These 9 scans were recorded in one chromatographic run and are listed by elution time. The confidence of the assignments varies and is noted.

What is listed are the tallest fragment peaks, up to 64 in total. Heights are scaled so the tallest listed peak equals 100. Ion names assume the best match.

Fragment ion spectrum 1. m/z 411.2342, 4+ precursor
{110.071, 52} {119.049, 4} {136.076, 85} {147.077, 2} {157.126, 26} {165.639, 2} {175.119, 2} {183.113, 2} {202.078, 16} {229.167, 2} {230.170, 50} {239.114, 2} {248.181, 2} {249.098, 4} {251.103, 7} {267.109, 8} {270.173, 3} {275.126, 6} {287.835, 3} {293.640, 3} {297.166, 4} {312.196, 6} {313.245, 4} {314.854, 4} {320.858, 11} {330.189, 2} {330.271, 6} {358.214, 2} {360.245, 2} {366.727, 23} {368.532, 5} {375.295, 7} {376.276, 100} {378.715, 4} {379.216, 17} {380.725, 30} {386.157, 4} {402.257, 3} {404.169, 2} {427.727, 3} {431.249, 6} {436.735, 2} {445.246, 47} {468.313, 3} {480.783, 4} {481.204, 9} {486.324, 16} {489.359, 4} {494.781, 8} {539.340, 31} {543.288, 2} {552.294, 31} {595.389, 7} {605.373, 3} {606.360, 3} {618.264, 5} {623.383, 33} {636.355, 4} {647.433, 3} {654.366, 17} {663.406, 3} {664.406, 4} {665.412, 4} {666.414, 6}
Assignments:
  376.276 y1 +K(tmt)
  539.340 y2 +Y
  270.173 y2²⁺
  654.366 y3 +D
  486.324 b2 +K(tmt)Q
  623.383 b3 +H
  312.196 b3²⁺
  380.725 b4²⁺ +H
  445.246 b5²⁺ +E
  297.166 b5³⁺
  494.781 b6²⁺ +V
  330.189 b6³⁺
  552.294 b7²⁺ +D
  368.532 b7³⁺
  636.355 y3-H2O
  468.313 b2-H2O
  605.373 b3-H2O
  606.360 b3-NH3
  436.735 b5-NH3²⁺
  543.288 b7-H2O²⁺
  330.271 a1
  595.389 a3
  239.114 int. HE-CO
  249.098 int. HE-H2O
  267.109 int. HE
  275.126 int. HH
  386.157 int. HHE-H2O
  404.169 int. HHE
  481.204 int. HEVD
  110.071 imm(H)
  136.076 imm(Y)
  230.170 intact tag
Best hit: K(tmt)QHHEVDYK(tmt) [50%] or (tmt)-KQHHEVDYK(tmt) [35%]
Localization is not certain.

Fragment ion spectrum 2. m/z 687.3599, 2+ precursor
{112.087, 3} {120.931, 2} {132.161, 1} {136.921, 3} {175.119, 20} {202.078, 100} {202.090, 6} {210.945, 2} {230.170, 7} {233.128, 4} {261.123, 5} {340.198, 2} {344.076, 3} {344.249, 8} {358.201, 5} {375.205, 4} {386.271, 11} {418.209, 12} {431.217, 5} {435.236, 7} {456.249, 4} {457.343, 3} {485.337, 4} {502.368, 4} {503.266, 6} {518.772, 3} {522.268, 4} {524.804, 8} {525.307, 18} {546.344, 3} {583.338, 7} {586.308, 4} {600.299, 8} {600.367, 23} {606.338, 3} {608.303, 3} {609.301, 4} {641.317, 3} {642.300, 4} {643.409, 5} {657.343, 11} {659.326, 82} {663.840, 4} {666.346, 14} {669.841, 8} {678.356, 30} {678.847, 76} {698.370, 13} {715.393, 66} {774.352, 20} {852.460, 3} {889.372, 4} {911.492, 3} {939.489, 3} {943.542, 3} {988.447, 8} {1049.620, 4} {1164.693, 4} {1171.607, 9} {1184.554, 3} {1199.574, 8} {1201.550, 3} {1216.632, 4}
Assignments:
  175.119 y1 +R
  435.236 y3 +PY
  522.268 y4 +S
  659.326 y5 +H
  774.352 y6 +N(deam)
  889.372 y7 +D
  988.447 y8 +V
  386.271 b1 +(tmt)-R
  485.337 b2 +V
  600.367 b3 +D
  715.393 b4 +N(deam)
  358.201 b4²⁺
  852.460 b5 +H
  939.489 b6 +S
  518.772 b7²⁺ +P
  600.299 b8²⁺ +Y
  418.209 y3-NH3
  641.317 y5-H2O
  642.300 y5-NH3
  583.338 b3-NH3
  698.370 b4-NH3
  457.343 a2
  911.492 a6
  678.356 parent-H2O²⁺
  678.847 parent-NH3²⁺
  233.128 int. PY-CO
  261.123 int. PY
  112.087 imm(R-NH3)
  230.170 intact tag
Best hit: (tmt)-RVDN(deam)HSPYR [99%]

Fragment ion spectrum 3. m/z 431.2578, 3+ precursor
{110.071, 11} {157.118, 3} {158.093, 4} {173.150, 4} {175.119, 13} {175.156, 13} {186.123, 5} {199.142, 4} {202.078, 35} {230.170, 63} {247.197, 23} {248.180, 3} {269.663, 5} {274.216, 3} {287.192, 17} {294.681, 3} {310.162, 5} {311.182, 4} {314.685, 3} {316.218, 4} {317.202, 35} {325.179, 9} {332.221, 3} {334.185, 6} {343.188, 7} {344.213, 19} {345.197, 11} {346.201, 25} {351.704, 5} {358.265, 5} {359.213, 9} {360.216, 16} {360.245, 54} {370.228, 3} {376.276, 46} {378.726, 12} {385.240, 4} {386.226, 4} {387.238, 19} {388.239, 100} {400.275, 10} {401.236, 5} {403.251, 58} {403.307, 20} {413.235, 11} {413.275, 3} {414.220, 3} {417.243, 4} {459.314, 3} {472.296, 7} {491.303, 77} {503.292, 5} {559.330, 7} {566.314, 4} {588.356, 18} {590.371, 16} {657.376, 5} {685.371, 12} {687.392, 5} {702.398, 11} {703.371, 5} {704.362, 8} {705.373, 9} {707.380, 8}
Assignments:
  376.276 y1 +K(tmt)
  491.303 y2 +D
  590.371 y3 +V
  459.314 b2 +K(tmt)T
  588.356 b3 +E
  294.681 b3²⁺
  702.398 b4 +N
  351.704 b4²⁺
  401.236 b5²⁺ +V
  358.265 y1-H2O
  687.392 y4-NH3
  685.371 b4-NH3
  343.188 b4-NH3²⁺
  230.170 intact tag
Best hit: K(tmt)TENVDK(tmt) [35%] or (tmt)-KTENVDK(tmt) [35%]
Localization is not certain.

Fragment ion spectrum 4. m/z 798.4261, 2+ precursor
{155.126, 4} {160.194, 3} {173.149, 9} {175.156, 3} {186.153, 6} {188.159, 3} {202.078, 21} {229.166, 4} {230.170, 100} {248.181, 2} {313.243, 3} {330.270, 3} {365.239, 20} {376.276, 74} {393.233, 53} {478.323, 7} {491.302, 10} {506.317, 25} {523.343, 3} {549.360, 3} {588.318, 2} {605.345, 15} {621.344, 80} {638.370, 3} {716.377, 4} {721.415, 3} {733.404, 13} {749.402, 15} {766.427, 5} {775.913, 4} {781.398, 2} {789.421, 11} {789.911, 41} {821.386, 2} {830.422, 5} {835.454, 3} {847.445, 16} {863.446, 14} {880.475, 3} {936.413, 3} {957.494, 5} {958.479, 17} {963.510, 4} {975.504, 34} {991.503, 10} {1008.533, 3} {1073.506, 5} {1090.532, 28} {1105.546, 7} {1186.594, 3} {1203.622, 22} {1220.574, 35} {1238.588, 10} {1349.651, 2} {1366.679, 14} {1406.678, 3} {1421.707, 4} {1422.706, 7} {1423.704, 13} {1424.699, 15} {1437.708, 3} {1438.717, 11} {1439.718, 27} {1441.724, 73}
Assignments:
  376.276 y1 +K(tmt)
  491.302 y2 +D
  605.345 y3 +N
  733.404 y4 +Q
  847.445 y5 +N
  975.504 y6 +Q
  1090.532 y7 +D
  1203.622 y8 +I
  393.233 b1 +(tmt)-Y
  506.317 b2 +I
  621.344 b3 +D
  749.402 b4 +Q
  863.446 b5 +N
  991.503 b6 +Q
  1105.546 b7 +N
  1220.574 b8 +D
  588.318 y3-NH3
  716.377 y4-NH3
  830.422 y5-NH3
  957.494 y6-H2O
  958.479 y6-NH3
  1073.506 y7-NH3
  1186.594 y8-NH3
  365.239 a1
  478.323 a2
  835.454 a5
  963.510 a6
  789.421 parent-H2O²⁺
  789.911 parent-NH3²⁺
  230.170 intact tag
Best hit: (tmt)-YIDQNQNDK(tmt) [99%]

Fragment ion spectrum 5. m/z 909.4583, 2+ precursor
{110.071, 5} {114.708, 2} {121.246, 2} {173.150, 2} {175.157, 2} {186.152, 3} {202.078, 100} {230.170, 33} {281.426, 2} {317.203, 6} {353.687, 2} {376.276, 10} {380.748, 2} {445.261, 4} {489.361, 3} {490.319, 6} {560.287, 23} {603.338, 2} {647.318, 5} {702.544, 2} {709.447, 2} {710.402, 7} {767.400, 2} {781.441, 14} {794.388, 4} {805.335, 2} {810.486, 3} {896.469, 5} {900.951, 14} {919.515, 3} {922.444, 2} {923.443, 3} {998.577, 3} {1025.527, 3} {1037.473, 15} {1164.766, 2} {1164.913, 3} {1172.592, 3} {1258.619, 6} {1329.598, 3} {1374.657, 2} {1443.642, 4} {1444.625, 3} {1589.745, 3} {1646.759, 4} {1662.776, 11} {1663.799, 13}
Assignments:
  376.276 y1 +K(tmt)
  490.319 y2 +N
  710.402 y4 +GY
  781.441 y5 +A
  896.469 y6 +D
  1258.619 y9 +SFQ
  317.203 b1 +(tmt)-S
  445.261 b2 +Q
  560.287 b3 +D
  647.318 b4 +S
  794.388 b5 +F
  922.444 b6 +Q
  1037.473 b7 +D
  900.951 parent-NH3²⁺
  230.170 intact tag
  923.443 b6 13C
Best hit: (tmt)-SQDSFQDAGYNK(tmt) [99%]

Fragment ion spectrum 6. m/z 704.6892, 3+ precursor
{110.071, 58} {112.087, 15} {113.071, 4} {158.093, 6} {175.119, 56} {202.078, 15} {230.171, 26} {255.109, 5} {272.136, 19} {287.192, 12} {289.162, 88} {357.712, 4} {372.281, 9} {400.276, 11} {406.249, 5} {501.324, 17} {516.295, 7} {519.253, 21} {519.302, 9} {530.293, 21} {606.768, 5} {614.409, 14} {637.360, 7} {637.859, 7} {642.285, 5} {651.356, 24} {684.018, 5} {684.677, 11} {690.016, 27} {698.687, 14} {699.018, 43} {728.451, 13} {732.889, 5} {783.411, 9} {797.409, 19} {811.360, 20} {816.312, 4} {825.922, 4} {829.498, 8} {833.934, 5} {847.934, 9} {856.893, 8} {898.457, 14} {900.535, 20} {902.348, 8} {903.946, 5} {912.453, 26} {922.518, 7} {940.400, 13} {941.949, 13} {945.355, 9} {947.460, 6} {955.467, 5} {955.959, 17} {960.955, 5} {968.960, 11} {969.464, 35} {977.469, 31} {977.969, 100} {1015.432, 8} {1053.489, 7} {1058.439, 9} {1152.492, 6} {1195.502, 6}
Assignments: none made
Best hit: unidentified

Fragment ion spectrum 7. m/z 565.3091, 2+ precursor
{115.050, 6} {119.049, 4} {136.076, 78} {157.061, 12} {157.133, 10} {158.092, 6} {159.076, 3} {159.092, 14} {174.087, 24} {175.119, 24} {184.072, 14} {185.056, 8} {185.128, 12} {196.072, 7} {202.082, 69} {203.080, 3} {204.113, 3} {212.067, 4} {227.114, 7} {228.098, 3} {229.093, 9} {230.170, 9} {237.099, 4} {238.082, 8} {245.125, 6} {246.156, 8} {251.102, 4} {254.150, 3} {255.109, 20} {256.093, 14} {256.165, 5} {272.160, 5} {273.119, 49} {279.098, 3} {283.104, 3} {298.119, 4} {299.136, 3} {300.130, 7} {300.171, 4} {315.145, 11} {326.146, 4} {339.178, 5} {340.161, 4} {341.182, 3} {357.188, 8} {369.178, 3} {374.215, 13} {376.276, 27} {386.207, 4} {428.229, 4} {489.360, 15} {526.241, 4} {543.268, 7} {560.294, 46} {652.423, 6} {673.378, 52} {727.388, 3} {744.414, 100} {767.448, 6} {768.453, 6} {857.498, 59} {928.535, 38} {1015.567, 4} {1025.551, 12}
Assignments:
  175.119 y1 +R
  246.156 y2 +A
  374.215 y3 +Q
  560.294 y4 +W
  673.378 y5 +L
  744.414 y6 +A
  857.498 y7 +L
  928.535 y8 +A
  1015.567 y9 +S
  202.082 b2 +NS
  273.119 b3 +A
  386.207 b4 +L
  158.092 y1-NH3
  357.188 y3-NH3
  543.268 y4-NH3
  727.388 y6-NH3
  184.072 b2-H2O
  185.056 b2-NH3
  255.109 b3-H2O
  256.093 b3-NH3
  369.178 b4-NH3
  174.087 a2
  245.125 a3
  157.133 int. AL-CO
  159.076 int. SA
  185.128 int. AL
  254.150 int. SAL-H2O
  256.165 int. ALA
  272.160 int. SAL
  300.171 int. LW
  315.145 int. WQ
  428.229 int. LWQ
  159.092 imm(W)
Best hit: NSALALWQAR [99%]

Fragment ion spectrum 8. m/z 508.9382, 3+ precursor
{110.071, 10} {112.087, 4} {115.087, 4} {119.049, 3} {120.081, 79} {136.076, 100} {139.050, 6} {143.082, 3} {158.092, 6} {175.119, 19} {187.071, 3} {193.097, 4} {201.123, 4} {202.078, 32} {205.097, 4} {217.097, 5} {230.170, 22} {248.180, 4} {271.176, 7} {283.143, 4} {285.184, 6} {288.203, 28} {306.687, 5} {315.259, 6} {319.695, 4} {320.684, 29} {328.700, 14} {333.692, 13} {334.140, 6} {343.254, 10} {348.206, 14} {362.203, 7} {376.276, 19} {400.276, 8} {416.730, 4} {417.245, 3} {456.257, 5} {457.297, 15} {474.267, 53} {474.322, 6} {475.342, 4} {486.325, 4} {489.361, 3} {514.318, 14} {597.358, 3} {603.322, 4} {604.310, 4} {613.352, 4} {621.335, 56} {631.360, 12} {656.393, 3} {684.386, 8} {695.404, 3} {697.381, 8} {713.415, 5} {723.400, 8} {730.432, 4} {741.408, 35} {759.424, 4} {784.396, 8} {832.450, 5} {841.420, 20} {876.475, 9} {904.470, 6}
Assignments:
  175.119 y1 +R
  288.203 y2 +L
  417.245 y3 +E
  474.267 y4 +G
  621.335 y5 +F
  784.396 y6 +Y
  841.420 y7 +G
  343.254 b1 +(tmt)-I
  400.276 b2 +G
  457.297 b3 +G
  514.318 b4 +G
  597.358 b5 +T(-h2o)
  684.386 b6 +S
  741.408 b7 +G
  904.470 b8 +Y
  158.092 y1-NH3
  271.176 y2-NH3
  456.257 y4-H2O
  603.322 y5-H2O
  604.310 y5-NH3
  723.400 b7-H2O
  315.259 a1
  486.325 a4
  656.393 a6
  713.415 a7
  876.475 a8
  187.071 int. GE
  205.097 int. FG
  334.140 int. FGE
  112.087 imm(R-NH3)
  120.081 imm(F)
  136.076 imm(Y)
  230.170 intact tag
Best hit: (tmt)-IGGGT(-h2o)SGYFGELR [60%] or (tmt)-IGGGTS(-h2o)GYFGELR [30%]
Localization is not certain.

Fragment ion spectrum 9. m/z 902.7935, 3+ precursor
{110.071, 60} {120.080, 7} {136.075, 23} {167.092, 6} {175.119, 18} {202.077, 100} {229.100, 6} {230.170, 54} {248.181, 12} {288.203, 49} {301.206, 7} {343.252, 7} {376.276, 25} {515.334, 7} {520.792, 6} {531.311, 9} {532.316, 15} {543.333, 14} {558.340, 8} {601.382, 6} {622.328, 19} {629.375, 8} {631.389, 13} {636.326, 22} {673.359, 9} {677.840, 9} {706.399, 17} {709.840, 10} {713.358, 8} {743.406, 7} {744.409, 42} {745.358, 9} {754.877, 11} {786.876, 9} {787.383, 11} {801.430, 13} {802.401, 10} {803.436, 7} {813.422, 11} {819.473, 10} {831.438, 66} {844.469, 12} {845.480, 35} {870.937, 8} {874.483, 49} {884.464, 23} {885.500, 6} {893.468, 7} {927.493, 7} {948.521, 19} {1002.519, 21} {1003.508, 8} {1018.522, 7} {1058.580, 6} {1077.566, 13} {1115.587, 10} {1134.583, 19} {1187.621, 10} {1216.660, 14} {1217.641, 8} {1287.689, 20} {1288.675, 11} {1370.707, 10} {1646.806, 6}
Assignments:
  175.119 y1 +R
  288.203 y2 +I
  673.359 y6
  802.401 y7 +E
  1002.519 y9 +SL
  1115.587 y10 +I
  1216.660 y11 +T
  1287.689 y12 +A
  543.333 b3 +(tmt)-EAI
  706.399 b4 +Y
  819.473 b5 +L
  948.521 b6 +E
  1077.566 b7 +E
  1134.583 b8 +G
  636.326 b9²⁺ +H
  709.840 b10²⁺ +M(ox)
  745.358 b11²⁺ +A
  786.876 b12-H2O²⁺
  515.334 a3
  110.071 imm(H)
  136.075 imm(Y)
  230.170 intact tag
  787.383 b12-H2O²⁺ 13C
Best hit: (tmt)-EAIYLEEGHM(ox)ATISLENGVDIR picked at isotope +1 [98%]

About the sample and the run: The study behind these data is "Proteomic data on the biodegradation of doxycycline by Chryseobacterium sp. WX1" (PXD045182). Sample source (organism): Chryseobacterium sp. P567. The sample: strain: WX1; material: cells; time: 24 h; medium: doxycycline degradation medium. Digestion of the proteins employed trypsin. Acquired on Orbitrap Exploris 480 with HCD.